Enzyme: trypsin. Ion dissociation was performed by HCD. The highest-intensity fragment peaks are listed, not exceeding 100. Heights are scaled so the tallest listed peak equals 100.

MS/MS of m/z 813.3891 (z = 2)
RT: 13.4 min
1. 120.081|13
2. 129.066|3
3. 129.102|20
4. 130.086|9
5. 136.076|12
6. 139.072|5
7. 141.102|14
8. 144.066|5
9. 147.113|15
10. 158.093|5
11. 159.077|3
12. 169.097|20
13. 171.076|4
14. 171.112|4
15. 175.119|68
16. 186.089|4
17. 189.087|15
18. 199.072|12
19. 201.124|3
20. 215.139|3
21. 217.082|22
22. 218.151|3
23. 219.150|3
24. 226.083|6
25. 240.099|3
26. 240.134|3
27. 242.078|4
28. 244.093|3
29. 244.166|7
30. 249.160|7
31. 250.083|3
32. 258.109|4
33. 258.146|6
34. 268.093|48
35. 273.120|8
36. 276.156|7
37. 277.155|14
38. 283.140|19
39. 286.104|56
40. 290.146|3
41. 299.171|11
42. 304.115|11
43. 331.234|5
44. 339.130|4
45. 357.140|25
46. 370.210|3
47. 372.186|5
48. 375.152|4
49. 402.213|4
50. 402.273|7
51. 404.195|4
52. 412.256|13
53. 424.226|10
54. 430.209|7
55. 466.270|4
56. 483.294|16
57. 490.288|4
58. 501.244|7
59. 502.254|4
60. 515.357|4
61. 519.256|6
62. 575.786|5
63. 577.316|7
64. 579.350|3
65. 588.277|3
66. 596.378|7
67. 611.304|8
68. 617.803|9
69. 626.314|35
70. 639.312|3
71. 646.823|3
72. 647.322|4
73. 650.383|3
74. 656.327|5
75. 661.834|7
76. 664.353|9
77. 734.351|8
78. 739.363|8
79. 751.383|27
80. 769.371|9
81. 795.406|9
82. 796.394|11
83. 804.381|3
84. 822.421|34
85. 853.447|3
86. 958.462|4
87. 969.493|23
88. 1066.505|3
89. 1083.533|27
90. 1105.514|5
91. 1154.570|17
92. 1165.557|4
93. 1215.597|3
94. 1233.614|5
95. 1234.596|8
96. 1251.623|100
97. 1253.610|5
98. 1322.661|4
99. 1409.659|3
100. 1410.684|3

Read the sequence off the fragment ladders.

The precursor ion (m/z 813.3891, charge 2+) has a neutral mass of 1624.764 Da.

y ladder, read from the C-terminal end, beginning with water plus a proton (19.018):
y1 147.113: +128.095 = K
y2 276.156: +129.043 = E
y4 490.288: +214.132 = a gap, perhaps L/I + T
y5 577.316: +87.028 = S
y6 664.353: +87.037 = S
y7 751.383: +87.030 = S
y8 822.421: +71.038 = A
y9 969.493: +147.072 = F
y10 1083.533: +114.040 = N
y11 1154.570: +71.037 = A
y12 1251.623: +97.053 = P
y13 1322.661: +71.038 = A
Interval from the last y ion to the full peptide (MH+): 303.11 = a gap of unknown composition

b ions, from the N-terminus, starting at a proton (1.007):
b2 217.082: +216.075 = a gap, perhaps C + L/I, or D + T, or E + S
b3 304.115: +87.033 = S
b4 375.152: +71.037 = A

What the steps support is <gap 216.075>SAPANFASSS<gap 214.132>EK; they leave the rest open.

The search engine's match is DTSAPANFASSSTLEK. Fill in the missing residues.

216.075: DT, 216.075 by calculation
214.132: TL, 214.132 by calculation
The whole peptide comes to 1624.758 Da, against 1624.764 measured.

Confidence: 99%
Peak identities:
120.081: imm F
129.102: y1-H2O
130.086: y1-NH3
141.102: AP-CO internal
147.113: y1
158.093: AN-CO internal
159.077: SA internal
169.097: AP internal
186.089: AN internal
189.087: a2
199.072: b2-H2O
215.139: TL internal
217.082: b2
240.134: APA internal
258.146: y2-H2O
276.156: y2
283.140: PAN internal
286.104: b3-H2O
304.115: b3
357.140: b4-H2O
375.152: b4
404.195: ANFA internal
430.209: PANF internal
490.288: y4
501.244: PANFA internal
577.316: y5
588.277: PANFAS internal
617.803: y12-NH3^2+
626.314: y12^2+
647.322: y6-NH3
661.834: y13^2+
664.353: y6
734.351: y7-NH3
751.383: y7
804.381: parent-H2O^2+
822.421: y8
969.493: y9
1066.505: y10-NH3
1083.533: y10
1154.570: y11
1233.614: y12-H2O
1234.596: y12-NH3
1251.623: y12
1322.661: y13